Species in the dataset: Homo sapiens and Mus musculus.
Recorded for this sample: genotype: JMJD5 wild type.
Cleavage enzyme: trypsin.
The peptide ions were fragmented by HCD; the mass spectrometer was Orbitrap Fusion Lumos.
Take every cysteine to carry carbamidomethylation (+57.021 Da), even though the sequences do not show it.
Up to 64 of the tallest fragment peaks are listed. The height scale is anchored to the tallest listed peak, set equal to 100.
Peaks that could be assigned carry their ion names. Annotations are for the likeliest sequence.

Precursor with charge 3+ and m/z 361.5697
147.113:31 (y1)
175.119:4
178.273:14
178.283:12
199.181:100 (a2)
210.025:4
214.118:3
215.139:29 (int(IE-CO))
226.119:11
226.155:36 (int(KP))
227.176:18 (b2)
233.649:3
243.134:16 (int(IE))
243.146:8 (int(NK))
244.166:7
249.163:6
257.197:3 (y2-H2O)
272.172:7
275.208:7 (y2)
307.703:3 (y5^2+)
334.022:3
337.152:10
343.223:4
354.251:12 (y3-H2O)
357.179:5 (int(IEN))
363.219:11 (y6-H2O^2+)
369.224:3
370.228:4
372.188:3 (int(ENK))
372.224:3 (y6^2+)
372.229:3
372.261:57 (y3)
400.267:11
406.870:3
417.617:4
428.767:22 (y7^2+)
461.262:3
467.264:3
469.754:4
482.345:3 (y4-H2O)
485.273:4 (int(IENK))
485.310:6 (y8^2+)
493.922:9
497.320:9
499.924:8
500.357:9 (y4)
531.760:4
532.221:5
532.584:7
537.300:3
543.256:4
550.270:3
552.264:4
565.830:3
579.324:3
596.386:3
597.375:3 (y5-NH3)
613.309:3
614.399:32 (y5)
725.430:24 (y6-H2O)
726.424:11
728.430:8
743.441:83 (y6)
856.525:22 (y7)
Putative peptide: IIIENKPKK - 0.99
Mods: none | Elemental formula: C50H91N13O13 | Mass error: +1.2 ppm | Intensity explained: 72% | Bonds covered: 8 of 8 | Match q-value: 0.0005 | Measured neutral mass: 1081.687 Da | Residues whose order the peaks leave open: none